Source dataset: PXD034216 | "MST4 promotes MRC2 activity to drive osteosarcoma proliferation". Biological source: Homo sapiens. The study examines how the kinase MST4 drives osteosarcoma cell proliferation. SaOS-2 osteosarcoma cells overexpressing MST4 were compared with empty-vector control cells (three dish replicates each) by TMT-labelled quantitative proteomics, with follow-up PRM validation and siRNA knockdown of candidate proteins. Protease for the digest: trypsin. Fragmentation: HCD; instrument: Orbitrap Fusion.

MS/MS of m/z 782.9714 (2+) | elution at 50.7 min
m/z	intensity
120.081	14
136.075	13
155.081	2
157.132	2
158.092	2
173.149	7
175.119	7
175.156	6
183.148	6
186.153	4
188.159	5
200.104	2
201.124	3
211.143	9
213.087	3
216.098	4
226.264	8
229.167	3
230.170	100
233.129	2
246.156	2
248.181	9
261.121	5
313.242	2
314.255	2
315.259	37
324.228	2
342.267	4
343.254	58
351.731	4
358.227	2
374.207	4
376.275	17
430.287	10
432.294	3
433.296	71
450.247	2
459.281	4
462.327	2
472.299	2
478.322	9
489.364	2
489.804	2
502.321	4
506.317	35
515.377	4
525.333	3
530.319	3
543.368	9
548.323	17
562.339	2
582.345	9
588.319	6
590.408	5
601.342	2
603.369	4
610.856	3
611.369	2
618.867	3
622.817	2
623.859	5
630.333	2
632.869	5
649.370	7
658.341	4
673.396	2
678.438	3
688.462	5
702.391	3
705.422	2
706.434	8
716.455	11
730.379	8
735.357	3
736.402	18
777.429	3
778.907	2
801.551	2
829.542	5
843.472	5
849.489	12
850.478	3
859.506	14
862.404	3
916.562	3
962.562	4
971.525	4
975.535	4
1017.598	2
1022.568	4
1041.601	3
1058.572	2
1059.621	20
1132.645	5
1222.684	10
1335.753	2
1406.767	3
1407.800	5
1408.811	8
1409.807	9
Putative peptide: (tmt)-LSLYPGDTIK(tmt)
Probability: 99%
PTMs: a TMT 6/10/11-plex tag on the N-terminus and a TMT 6/10/11-plex tag on K10; Precursor mass error: +0.3 ppm; Cleavages seen: 7 of 9; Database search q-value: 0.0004; Protein: Tyrosine-protein phosphatase non-receptor type 13 (PTPN13, Q12923); Position in protein: 501-510; Organism: Homo sapiens; Order not shown by the fragments: P5-D7
Ion assignments: 136.075: Imm-Y; 230.170: tag ion; 315.259: a1; 343.254: b1; 374.207: int LYP; 376.275: y1; 430.287: b2; 489.364: y2; 515.377: a3; 543.368: b3; 590.408: y3; 678.438: a4; 706.434: b4; 859.506: y6; 975.535: b7; 1022.568: y7; 1058.572: b8-H2O; 1222.684: y9